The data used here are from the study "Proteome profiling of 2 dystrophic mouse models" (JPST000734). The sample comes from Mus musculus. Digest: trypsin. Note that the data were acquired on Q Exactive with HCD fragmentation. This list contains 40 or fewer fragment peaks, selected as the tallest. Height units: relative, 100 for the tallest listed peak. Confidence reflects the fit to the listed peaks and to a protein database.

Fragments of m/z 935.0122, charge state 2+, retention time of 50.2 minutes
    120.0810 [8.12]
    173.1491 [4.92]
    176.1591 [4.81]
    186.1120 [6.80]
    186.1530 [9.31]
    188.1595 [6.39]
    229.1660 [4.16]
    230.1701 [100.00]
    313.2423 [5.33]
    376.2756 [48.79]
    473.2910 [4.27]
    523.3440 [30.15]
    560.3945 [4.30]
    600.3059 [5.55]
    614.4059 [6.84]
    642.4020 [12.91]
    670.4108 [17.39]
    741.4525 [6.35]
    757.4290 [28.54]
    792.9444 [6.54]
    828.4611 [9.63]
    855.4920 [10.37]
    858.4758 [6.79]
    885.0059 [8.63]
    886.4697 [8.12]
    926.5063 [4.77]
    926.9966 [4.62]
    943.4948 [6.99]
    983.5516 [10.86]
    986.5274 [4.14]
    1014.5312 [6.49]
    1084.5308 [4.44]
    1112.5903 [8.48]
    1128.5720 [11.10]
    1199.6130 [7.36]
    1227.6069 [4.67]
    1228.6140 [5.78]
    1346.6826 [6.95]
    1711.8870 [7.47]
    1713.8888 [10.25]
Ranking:
1. [TMT6plex]-IAK[Succinyl]DEGANAFFK[TMT6plex] 90%
Formula: C80[13C]8H135N17[15N]2O25
Bonds covered: 9 of 11
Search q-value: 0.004
Organism: Mus musculus
Stretches of unproven order: I1-K3
Identified fragments:
376.2756 → y1 +K[TMT6plex]
523.3440 → y2 +F
670.4108 → y3 +F
741.4525 → y4 +A
855.4920 → y5 +N
983.5516 → y7 +GA
1112.5903 → y8 +E
1227.6069 → y9 +D
642.4020 → b3 +[TMT6plex]-IAK[Succinyl]
757.4290 → b4 +D
886.4697 → b5 +E
943.4948 → b6 +G
1014.5312 → b7 +A
1128.5720 → b8 +N
1199.6130 → b9 +A
600.3059 → b9²⁺
1346.6826 → b10 +F
614.4059 → a3
858.4758 → a5
926.5063 → precursor-NH3²⁺
120.0810 → imm(F)
230.1701 → whole tag
1228.6140 → y9+i